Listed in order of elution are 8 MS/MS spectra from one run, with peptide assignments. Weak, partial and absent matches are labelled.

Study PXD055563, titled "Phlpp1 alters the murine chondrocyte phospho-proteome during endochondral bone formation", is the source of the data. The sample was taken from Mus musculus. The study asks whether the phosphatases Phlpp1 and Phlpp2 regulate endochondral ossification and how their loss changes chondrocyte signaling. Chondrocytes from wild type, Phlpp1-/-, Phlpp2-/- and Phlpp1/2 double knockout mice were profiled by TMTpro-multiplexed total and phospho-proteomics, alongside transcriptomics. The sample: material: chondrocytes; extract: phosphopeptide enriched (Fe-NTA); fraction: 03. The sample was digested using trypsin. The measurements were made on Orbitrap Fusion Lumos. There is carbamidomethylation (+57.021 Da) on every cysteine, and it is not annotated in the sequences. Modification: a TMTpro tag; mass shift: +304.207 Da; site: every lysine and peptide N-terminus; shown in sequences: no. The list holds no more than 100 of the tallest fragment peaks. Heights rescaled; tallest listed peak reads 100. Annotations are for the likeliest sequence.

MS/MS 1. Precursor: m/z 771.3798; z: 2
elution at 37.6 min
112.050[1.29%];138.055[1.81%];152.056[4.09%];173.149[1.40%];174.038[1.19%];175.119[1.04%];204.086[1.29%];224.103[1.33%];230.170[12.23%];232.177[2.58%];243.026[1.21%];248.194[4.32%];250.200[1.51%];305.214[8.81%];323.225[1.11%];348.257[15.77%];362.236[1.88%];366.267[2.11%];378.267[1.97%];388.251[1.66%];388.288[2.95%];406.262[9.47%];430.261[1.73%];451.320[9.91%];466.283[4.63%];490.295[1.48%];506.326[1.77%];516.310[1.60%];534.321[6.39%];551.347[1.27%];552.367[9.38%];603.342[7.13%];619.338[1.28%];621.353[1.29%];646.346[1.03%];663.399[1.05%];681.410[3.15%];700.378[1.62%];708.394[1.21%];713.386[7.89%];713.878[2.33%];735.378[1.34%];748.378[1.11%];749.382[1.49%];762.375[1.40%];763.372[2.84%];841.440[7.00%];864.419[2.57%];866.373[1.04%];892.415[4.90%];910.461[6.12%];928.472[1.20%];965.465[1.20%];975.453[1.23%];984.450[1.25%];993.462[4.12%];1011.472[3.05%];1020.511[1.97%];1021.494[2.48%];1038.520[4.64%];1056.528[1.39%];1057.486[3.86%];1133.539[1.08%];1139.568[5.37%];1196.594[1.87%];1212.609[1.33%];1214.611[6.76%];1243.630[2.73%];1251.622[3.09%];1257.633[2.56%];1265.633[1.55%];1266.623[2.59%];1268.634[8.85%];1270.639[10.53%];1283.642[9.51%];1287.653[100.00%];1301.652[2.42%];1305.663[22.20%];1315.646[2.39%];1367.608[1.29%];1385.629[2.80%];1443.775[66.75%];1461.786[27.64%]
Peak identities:
451.320 → y1
552.367 → y2
681.410 → y3
841.440 → y4
406.262 → b1
534.321 → b2
663.399 → y3-18
910.461 → y5-98
1038.520 → y6-98
516.310 → b2-18
603.342 → b3-98
763.372 → b4-98
892.415 → b5-98
993.462 → b6-98
378.267 → a1
506.326 → a2
762.375 → precursor-18^2+
305.214 → cleaved tag
Possible sequences: {"TQS[Phospho]CETK": "very strong"}

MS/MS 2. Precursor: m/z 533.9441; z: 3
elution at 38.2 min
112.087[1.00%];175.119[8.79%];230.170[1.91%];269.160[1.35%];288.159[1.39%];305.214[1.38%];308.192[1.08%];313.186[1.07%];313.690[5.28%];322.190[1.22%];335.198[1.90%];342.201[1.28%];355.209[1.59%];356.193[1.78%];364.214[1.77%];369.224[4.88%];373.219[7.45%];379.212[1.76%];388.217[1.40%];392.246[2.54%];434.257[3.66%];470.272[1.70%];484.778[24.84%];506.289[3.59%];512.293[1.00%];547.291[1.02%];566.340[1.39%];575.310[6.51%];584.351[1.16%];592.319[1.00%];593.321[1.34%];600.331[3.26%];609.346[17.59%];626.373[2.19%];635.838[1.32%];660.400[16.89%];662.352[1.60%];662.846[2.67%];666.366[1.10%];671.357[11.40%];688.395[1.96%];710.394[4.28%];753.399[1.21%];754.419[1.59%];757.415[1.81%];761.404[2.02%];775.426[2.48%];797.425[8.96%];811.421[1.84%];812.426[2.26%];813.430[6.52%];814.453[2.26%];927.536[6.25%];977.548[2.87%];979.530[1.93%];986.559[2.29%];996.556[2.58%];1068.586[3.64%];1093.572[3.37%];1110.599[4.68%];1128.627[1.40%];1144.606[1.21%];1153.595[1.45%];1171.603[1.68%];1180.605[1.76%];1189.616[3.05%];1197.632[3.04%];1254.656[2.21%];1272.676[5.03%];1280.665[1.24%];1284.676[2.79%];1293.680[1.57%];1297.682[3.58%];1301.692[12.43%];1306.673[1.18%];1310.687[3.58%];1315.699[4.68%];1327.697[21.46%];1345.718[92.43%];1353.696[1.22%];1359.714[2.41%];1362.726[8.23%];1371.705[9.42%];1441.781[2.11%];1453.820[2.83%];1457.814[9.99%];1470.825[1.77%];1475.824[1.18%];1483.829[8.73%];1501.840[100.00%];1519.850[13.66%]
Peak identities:
175.119 → y1
373.219 → y3
626.373 → y5
313.690 → y5^2+
364.214 → y6^2+
814.453 → y7
927.536 → y8
392.246 → b1
506.289 → b2
355.209 → y3-18
356.193 → y3-17
512.293 → y4-17
609.346 → y5-17
710.394 → y6-17
797.425 → y7-17
996.556 → y9-98
1110.599 → y10-98
575.310 → b3-98
688.395 → b4-98
775.426 → b5-98
112.087 → imm. R-17
305.214 → cleaved tag
Possible sequences: {"SNS[Phospho]LSTPRPTR": "very strong"}

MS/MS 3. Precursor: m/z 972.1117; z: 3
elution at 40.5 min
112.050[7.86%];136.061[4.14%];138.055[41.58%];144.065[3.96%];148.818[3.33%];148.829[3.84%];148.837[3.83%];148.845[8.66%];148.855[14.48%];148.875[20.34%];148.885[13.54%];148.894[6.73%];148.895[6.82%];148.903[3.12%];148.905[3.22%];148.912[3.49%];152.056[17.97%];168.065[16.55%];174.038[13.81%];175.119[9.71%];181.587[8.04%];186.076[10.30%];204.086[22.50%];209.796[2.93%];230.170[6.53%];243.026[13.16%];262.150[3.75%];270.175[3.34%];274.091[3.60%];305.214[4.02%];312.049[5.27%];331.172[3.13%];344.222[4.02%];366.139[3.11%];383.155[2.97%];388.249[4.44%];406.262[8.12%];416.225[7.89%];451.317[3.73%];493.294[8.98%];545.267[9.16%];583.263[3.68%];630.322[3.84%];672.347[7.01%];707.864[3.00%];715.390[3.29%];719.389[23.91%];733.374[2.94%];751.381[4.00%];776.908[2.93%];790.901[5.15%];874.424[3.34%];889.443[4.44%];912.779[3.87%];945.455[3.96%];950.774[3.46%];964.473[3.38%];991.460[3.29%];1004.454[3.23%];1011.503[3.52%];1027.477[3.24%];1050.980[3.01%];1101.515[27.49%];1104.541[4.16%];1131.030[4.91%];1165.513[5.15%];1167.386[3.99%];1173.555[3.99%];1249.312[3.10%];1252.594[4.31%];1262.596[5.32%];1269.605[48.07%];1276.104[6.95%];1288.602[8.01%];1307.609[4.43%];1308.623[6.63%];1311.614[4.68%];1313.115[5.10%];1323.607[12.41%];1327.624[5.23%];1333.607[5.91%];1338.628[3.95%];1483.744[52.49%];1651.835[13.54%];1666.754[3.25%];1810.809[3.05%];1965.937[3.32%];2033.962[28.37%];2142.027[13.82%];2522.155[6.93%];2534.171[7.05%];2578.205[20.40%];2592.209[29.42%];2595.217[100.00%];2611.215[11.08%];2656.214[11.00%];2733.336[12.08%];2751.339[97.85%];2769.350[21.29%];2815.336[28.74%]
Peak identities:
175.119 → y1
262.150 → y2
1165.513 → y11
583.263 → y11^2+
1333.607 → y13
406.262 → b1
493.294 → b2
719.389 → b4
672.347 → b9^2+
707.864 → b10^2+
416.225 → y4-64
545.267 → y5-64
1101.515 → y11-64
1269.605 → y13-64
1483.744 → b11-98
790.901 → b12-98^2+
1651.835 → b13-98
1104.541 → b19-98^2+
950.774 → precursor-64^3+
305.214 → cleaved tag
Possible sequences: {"TSPEPQRENAS[Phospho]PAPGTTAEEAM[Oxidation]SR": "strong"}

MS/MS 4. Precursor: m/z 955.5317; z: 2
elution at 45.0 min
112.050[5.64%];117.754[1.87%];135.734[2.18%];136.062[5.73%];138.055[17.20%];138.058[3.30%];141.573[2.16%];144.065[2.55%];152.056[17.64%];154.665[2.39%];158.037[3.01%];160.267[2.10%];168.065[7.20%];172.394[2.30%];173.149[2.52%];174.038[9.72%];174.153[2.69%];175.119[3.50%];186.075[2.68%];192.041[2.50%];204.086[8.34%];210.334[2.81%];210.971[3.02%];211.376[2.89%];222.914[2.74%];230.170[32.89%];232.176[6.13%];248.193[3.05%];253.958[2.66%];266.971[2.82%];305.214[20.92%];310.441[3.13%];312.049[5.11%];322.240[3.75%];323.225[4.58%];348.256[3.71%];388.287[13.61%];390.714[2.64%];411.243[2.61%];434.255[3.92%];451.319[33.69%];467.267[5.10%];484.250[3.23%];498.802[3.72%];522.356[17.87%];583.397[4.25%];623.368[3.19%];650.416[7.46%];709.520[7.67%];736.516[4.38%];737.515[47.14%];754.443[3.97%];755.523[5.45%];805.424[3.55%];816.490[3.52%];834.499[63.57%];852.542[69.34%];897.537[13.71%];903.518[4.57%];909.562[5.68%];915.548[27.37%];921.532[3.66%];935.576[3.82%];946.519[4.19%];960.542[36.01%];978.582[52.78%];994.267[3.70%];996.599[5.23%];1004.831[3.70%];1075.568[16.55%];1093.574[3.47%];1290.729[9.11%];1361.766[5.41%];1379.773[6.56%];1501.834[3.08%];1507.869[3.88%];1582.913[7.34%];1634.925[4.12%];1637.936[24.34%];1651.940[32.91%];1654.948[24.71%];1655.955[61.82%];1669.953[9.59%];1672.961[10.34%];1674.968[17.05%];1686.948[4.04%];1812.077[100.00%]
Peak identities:
451.319 → y1
522.356 → y2
650.416 → y3
834.499 → y5
737.515 → b1
852.542 → b2
909.562 → b3
816.490 → y5-18
903.518 → y6-98
960.542 → y7-98
1075.568 → y8-98
978.582 → b4-98
1290.729 → b7-98
1361.766 → b8-98
709.520 → a1
946.519 → precursor-18^2+
305.214 → cleaved tag
Possible sequences: {"KDGS[Phospho]PSQAK": "strong", "KDGSPS[Phospho]QAK": "very weak"}
These differ only in where the modification sits.

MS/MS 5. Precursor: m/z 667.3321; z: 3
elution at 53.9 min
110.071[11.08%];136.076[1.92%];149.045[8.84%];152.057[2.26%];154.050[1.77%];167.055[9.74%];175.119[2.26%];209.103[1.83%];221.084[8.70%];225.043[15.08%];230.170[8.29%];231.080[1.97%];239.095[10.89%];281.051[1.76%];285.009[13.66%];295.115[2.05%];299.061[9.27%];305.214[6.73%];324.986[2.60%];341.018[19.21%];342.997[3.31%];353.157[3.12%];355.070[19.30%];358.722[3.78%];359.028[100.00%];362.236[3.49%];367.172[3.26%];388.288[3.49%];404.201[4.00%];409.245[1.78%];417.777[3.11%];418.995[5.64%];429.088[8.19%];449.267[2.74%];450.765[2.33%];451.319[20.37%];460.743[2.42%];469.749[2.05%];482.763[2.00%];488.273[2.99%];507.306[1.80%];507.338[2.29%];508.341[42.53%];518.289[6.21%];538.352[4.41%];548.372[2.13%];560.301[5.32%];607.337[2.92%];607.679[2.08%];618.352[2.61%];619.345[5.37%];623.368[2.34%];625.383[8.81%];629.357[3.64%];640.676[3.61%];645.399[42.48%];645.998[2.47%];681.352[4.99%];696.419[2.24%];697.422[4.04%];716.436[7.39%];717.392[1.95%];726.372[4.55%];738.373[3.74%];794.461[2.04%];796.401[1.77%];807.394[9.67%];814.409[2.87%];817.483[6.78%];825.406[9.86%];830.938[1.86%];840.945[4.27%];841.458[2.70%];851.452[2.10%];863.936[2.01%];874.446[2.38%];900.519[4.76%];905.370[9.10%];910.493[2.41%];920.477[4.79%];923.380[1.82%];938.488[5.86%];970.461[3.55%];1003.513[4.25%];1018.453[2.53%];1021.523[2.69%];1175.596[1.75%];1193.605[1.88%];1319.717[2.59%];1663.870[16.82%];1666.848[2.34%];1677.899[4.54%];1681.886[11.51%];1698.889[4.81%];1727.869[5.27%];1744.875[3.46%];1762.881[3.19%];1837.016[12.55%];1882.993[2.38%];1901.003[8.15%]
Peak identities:
451.319 → y1
508.341 → y2
645.399 → y3
716.436 → y4
358.722 → y4^2+
817.483 → y5
409.245 → y5^2+
482.763 → y6^2+
362.236 → b1
449.267 → b2
923.380 → b6
900.519 → y6-64
450.765 → y6-64^2+
518.289 → b3-98
681.352 → b4-98
738.373 → b5-98
825.406 → b6-98
905.370 → b6-18
938.488 → b7-98
1018.453 → b7-18
645.998 → precursor-64^3+
367.172 → int. TAHG
110.071 → imm. H
136.076 → imm. Y
305.214 → cleaved tag
Possible sequences: {"GSS[Phospho]YGSLM[Oxidation]TAHGK": "strong"}

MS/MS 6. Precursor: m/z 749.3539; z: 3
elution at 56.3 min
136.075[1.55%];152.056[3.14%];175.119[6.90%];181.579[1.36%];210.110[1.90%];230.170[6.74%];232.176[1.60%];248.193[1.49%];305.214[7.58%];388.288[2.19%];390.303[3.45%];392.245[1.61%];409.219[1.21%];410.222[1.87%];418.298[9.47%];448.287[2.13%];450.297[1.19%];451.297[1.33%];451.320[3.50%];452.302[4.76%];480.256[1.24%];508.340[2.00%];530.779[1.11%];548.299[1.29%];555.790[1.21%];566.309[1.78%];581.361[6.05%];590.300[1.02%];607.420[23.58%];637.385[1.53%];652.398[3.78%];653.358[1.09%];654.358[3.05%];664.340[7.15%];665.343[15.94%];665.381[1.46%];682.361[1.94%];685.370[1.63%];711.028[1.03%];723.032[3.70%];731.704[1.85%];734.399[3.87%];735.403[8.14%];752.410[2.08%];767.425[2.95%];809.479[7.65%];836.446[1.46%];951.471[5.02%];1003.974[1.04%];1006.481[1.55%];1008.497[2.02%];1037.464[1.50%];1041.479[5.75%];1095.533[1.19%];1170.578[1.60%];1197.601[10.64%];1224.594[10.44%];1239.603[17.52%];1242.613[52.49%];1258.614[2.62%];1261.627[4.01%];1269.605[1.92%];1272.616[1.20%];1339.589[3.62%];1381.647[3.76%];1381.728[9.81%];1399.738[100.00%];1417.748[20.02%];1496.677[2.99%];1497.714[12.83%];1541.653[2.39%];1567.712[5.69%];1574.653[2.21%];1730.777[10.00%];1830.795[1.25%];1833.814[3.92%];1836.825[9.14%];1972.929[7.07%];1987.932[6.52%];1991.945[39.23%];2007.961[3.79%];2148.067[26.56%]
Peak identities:
175.119 → y1
607.420 → y2
809.479 → y4
555.790 → y7^2+
1197.601 → y8
418.298 → b1
581.361 → b2
652.398 → b3
767.425 → b4
590.300 → y8-18^2+
1381.647 → y10-98
1496.677 → y11-98
1567.712 → y12-98
1730.777 → y13-98
836.446 → b5-98
951.471 → b6-98
1095.533 → b8-98
1339.589 → b10-98
1541.653 → b12-98
390.303 → a1
136.075 → imm. Y
305.214 → cleaved tag
Possible sequences: {"LYADS[Phospho]DSGEDSDKR": "strong", "LYADSDS[Phospho]GEDSDKR": "very weak"}
These differ only in where the modification sits.

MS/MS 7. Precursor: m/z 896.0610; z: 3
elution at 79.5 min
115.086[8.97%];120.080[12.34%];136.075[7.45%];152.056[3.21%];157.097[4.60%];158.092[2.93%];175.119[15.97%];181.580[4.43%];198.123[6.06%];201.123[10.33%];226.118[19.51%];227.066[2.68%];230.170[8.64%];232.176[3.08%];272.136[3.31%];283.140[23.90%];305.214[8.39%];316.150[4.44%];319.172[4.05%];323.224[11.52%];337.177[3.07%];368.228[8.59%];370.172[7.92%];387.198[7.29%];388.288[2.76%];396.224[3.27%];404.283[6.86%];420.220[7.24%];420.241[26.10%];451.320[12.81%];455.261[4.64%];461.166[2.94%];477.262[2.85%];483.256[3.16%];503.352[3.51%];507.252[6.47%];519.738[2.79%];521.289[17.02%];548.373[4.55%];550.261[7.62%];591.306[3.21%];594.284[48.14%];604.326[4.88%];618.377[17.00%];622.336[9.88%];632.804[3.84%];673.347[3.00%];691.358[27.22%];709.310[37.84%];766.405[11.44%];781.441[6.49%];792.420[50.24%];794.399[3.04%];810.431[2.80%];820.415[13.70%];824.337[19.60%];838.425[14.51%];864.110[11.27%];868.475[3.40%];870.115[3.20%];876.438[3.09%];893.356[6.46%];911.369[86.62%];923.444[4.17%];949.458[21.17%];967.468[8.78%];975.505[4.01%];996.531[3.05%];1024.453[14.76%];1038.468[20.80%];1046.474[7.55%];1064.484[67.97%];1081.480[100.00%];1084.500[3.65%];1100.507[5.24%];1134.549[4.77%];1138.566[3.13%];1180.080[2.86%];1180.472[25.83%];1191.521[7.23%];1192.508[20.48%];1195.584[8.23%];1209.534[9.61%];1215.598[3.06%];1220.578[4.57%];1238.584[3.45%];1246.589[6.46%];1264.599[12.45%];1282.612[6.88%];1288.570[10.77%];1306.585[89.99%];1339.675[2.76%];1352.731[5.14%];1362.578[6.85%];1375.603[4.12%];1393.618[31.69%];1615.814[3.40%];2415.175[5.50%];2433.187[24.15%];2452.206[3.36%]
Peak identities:
175.119 → y1
319.172 → y3
420.220 → y4
507.252 → y5
594.284 → y6
709.310 → y7
824.337 → y8
911.369 → y9
1024.453 → y10
1081.480 → y11
1209.534 → y12
1306.585 → y13
1393.618 → y14
420.241 → b1
521.289 → b2
622.336 → b3
1180.472 → b7
158.092 → y1-17
893.356 → y9-18
1191.521 → y12-18
1192.508 → y12-17
1288.570 → y13-18
1375.603 → y14-18
604.326 → b3-18
691.358 → b4-98
838.425 → b5-98
967.468 → b6-98
1195.584 → b8-98
1282.612 → b9-98
1362.578 → b9-18
198.123 → int. PQ-28
201.123 → int. IS
226.118 → int. PQ
283.140 → int. PQG
316.150 → int. DIS
370.172 → int. SPQG
396.224 → int. PQGI
483.256 → int. PQGIS
120.080 → imm. F
305.214 → cleaved tag
Possible sequences: {"DTTS[Phospho]FEDISPQGISDDSSTGSR": "very strong"}

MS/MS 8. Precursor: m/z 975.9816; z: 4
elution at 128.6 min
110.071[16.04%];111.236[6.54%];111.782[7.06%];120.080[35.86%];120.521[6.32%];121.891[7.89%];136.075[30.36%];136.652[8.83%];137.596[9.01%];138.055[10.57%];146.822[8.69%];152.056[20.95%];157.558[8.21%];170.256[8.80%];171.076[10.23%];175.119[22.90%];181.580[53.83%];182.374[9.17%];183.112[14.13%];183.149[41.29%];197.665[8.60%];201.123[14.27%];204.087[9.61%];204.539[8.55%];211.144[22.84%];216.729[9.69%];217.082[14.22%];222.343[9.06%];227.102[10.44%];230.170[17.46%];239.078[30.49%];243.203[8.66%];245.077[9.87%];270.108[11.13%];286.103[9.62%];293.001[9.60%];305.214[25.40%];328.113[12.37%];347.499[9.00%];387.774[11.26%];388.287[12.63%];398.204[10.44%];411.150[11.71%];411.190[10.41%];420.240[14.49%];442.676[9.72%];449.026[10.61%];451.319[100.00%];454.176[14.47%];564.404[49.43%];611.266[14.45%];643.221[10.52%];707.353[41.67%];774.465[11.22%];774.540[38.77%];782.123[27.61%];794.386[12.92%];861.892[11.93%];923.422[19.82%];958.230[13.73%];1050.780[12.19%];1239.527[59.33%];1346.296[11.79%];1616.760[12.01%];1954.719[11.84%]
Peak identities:
451.319 → y1
564.404 → y2
774.540 → y4
387.774 → y4^2+
420.240 → b1
707.353 → b4
794.386 → b5
923.422 → b6
1239.527 → b9
136.075 → imm. Y
305.214 → cleaved tag
Possible sequences: {"DTADSENSDIQSLLSLTSEEY[Phospho]TDDIPLLK": "very weak", "DTADSENSDIQS[Phospho]LLSLTSEEYTDDIPLLK": "very weak", "DTADSENSDIQSLLS[Phospho]LTSEEYTDDIPLLK": "very weak", "DTADSENSDIQSLLSLTS[Phospho]EEYTDDIPLLK": "very weak"}
These differ only in where the modification sits.